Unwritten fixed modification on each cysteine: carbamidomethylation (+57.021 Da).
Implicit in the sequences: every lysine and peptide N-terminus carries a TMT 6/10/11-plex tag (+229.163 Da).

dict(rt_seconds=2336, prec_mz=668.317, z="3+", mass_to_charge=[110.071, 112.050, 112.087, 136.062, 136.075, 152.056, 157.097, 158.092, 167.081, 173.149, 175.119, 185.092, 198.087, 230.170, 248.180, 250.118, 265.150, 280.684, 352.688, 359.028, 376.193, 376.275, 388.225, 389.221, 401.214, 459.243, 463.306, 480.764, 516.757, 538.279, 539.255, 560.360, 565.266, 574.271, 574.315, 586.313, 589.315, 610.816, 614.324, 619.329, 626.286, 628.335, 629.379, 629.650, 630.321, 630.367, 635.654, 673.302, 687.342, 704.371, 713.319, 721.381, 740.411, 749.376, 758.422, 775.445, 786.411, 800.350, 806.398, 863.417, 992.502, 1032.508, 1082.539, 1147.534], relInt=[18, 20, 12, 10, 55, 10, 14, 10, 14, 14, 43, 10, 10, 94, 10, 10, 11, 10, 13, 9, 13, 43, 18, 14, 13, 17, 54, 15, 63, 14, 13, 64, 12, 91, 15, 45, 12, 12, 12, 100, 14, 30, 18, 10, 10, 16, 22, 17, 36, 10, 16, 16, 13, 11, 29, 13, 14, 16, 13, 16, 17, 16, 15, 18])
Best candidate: RTCGVNDDES(ph)PSK, 99%
Chemical formula: C72[13C]8H134N21[15N]2O32PS
Calculated mass: 2001.9233 Da
Share of listed intensity explained: 46%
Bonds covered: 7 of 12
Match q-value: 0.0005
Precursor neutral mass: 2001.929 Da
Order not fixed by the main ion series: R1-G4, V5-N6, E9-S10
Annotation:
  230.170 whole tag
  574.271 b8^2
  560.360 y3
  516.757 b7^2
  463.306 y2
  376.275 y1
  687.342 b4-NH3
  758.422 y5-H3PO4
  635.654 p-H3PO4^3
  1147.534 b8
  629.379 y4-H3PO4
  459.243 b6^2
  673.302 b10-H3PO4^2
  1032.508 b7
  786.411 b5-NH3
  352.688 b4^2
  565.266 b8-H2O^2
  112.087 imm(R-NH3)
  630.321 b3-NH3
  280.684 y3^2
  704.371 b4

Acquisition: Sample origin: Homo sapiens. Digestion of the proteins employed trypsin. Instrument for these spectra: Q Exactive.